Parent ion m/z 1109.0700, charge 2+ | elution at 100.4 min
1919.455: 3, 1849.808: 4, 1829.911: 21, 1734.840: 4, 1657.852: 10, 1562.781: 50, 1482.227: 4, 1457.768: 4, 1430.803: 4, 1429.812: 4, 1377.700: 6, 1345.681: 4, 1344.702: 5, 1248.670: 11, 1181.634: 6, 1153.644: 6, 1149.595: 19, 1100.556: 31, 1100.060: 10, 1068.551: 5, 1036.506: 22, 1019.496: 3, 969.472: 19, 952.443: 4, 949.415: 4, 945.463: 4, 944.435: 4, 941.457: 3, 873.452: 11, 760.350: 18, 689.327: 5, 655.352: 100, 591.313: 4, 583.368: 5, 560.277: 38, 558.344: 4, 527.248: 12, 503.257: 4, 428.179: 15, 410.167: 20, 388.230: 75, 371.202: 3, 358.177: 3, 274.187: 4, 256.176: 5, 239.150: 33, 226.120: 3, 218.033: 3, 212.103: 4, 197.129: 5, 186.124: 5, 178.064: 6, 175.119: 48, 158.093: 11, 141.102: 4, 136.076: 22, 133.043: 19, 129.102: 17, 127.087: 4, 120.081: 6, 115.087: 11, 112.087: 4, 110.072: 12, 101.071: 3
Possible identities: {"VRINGDGQEVLYLAEGDNVR": "99%"}
Mods: none; Theoretical neutral mass: 2216.1186 Da; Bond coverage: 15 of 19
Identified fragments: 101.07 imm Q | 112.09 imm R-NH3 | 136.08 imm Y | 158.09 y1-NH3 | 175.12 y1 | 239.15 b2-NH3 | 256.18 b2 | 274.19 y2 | 371.20 y3-NH3 | 388.23 y3 | 503.26 y4 | 560.28 y5 | 591.31 b11++ | 655.35 b6 | 689.33 y6 | 760.35 y7 | 873.45 y8 | 952.44 b9-NH3 | 969.47 b9 | 1019.50 y9-NH3 | 1036.51 y9 | 1068.55 b10 | 1100.06 p-H2O++ | 1100.56 p-NH3++ | 1149.60 y10 | 1181.63 b11 | 1248.67 y11 | 1344.70 b12 | 1377.70 y12 | 1457.77 b13 | 1562.78 y14 | 1657.85 b15 | 1734.84 y16 | 1829.91 b17

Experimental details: Sample from Homo sapiens. Sample conditions: material: peripheral blood mononuclear cells; treatment: inflammatory stimulation; extract: nuclear proteins; method: Q Exactive LC-MS/MS. Tandem mass spectra were obtained by HCD.